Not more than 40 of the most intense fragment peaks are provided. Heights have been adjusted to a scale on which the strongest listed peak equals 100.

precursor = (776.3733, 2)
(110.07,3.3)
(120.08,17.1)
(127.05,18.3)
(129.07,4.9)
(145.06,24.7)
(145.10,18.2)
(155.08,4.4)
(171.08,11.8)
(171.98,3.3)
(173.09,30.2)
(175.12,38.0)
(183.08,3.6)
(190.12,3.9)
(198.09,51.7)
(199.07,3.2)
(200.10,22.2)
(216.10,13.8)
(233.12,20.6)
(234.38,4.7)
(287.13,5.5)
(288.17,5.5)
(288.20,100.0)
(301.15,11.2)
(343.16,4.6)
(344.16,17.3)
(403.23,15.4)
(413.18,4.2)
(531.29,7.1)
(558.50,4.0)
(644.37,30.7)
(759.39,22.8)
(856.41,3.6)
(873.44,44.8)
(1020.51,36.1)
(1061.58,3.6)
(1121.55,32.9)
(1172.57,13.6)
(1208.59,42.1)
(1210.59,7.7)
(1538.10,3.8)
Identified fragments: 175.12 [y1+ +R] | 288.20 [y2+ +L] | 403.23 [y3+ +D] | 531.29 [y4+ +Q] | 644.37 [y5+ +L] | 759.39 [y6+ +D] | 873.44 [y7+ +N] | 1020.51 [y8+ +F] | 1121.55 [y9+ +T] | 1208.59 [y10+ +S] | 145.06 [b1+ +(carb)-T] | 216.10 [b2+ +A] | 344.16 [b3+ +Q] | 856.41 [y7-NH3+] | 198.09 [b2-H2O+] | 413.18 [b4-H2O+] | 200.10 [int. AQ] | 287.13 [int. AQS] | 343.16 [int. NDL] | 120.08 [F immonium]
Possible sequences:
  (carb)-TAQSTFNDLQDLR | 99%
Molecular formula: C64H102N20O25
Precursor error: -0.3 ppm
Share of listed intensity explained: 75%
Backbone bonds with an ion: 12 of 12
Observed mass: 1550.732 Da

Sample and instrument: Organism: Homo sapiens. The sample: material: lung tissue; clinical group: lung squamous cell carcinoma tumor; method: label-free LC-MS/MS, Q Exactive, basic reversed-phase fractionation; fraction: bRPLC fraction 09. Peptides were fragmented with HCD.